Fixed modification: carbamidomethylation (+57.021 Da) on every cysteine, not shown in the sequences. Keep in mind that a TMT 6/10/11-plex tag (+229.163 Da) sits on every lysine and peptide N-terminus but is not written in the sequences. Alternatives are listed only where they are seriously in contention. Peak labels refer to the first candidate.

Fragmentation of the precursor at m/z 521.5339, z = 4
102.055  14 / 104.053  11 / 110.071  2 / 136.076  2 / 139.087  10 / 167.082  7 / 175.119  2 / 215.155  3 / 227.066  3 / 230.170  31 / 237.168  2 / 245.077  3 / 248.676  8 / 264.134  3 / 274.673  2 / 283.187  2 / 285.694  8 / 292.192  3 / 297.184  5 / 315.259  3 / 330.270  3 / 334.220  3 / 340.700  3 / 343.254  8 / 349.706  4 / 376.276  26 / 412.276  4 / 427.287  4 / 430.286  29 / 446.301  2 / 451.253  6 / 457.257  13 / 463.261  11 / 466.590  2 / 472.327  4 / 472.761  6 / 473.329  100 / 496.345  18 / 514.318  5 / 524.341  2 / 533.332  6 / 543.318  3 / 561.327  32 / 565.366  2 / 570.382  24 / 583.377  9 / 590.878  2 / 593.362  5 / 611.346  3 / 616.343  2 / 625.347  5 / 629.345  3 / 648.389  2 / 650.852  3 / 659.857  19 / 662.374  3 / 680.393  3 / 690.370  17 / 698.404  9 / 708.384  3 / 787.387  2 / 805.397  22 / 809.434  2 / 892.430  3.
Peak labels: 376.28 is y_1; 473.33 is y_2; 237.17 is y_2²⁺; 570.38 is y_3; 285.69 is y_3²⁺; 334.22 is y_4²⁺; 343.25 is b_1; 430.29 is b_2; 561.33 is b_3; 690.37 is b_4; 805.40 is b_5; 892.43 is b_6; 625.35 is b_7²⁺; 590.88 is y_7-H3PO4²⁺; 648.39 is y_8-H3PO4²⁺; 412.28 is b_2-H2O; 543.32 is b_3-H2O; 787.39 is b_5-H2O; 616.34 is b_7-H2O²⁺; 659.86 is b_8-H3PO4²⁺; 708.38 is b_9-H3PO4²⁺; 315.26 is a_1; 533.33 is a_3; 662.37 is a_4; 227.07 is internal ED-H2O; 245.08 is internal ED; 102.06 is imm. E; 104.05 is imm. M; 230.17 is intact tag
What it could be:
1) LSMEDSKS(+79.97)PPPK | 98%
Mods: phosphorylation on S8; Elemental formula: C80[13C]12H155N17[15N]3O29PS; Error: +1.2 ppm; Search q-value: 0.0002; Source protein: Regulation of nuclear pre-mRNA domain-containing protein (Rprd1b, B5DEK0); Location: 127-138; Species: Rattus norvegicus; Observed mass: 2082.106 Da; Order not shown by the fragments: none

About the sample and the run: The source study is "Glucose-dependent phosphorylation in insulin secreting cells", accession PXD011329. Origin (species): Rattus norvegicus. Recorded for this sample: strain: INS-1E; material: cell lysate; medium: Krebs-Ringer bicarbonate HEPES buffer; extract: TiO2 phosphopeptide-enriched; multiplexed conditions: high glucose 16.7 mM and low glucose 2.5 mM at 5, 30 and 60 min. Proteins were cut into peptides with trypsin. The peptides were measured on LTQ Orbitrap Elite.